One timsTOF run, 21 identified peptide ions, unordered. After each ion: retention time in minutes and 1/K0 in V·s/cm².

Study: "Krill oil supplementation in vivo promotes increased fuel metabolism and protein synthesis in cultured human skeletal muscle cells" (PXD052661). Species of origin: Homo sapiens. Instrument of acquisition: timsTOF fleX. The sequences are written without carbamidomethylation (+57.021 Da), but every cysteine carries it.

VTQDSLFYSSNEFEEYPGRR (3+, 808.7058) RT 30.3 min; 1/K0 = 0.873
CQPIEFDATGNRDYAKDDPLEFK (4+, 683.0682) RT 30.9 min; 1/K0 = 0.862
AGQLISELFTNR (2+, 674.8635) RT 39.8 min; 1/K0 = 0.890
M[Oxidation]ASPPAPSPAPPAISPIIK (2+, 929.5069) RT 32.8 min; 1/K0 = 1.048
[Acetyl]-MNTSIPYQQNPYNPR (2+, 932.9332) RT 31.8 min; 1/K0 = 1.091
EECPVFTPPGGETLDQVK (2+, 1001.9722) RT 32.0 min; 1/K0 = 1.044
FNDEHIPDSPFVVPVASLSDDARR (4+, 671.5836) RT 38.5 min; 1/K0 = 0.868
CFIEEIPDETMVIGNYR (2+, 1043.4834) RT 45.1 min; 1/K0 = 1.075
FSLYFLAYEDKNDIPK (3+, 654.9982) RT 41.8 min; 1/K0 = 0.878
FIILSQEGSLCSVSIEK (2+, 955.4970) RT 39.9 min; 1/K0 = 1.048
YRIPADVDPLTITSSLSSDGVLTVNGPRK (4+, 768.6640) RT 45.9 min; 1/K0 = 0.880
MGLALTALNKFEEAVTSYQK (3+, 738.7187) RT 51.6 min; 1/K0 = 0.912
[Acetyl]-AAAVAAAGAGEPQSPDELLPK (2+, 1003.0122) RT 41.6 min; 1/K0 = 1.160
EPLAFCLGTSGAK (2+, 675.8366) RT 29.8 min; 1/K0 = 0.883
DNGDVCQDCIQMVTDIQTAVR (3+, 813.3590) RT 42.5 min; 1/K0 = 0.904
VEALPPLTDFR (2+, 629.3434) RT 33.6 min; 1/K0 = 0.871
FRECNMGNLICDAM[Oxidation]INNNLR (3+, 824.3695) RT 31.8 min; 1/K0 = 0.856
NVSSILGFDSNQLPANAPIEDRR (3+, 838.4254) RT 37.0 min; 1/K0 = 0.864
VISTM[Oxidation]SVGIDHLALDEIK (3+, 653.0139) RT 34.9 min; 1/K0 = 0.872
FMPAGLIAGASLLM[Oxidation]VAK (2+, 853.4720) RT 53.1 min; 1/K0 = 1.032
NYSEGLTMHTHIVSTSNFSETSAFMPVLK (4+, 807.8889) RT 39.9 min; 1/K0 = 0.927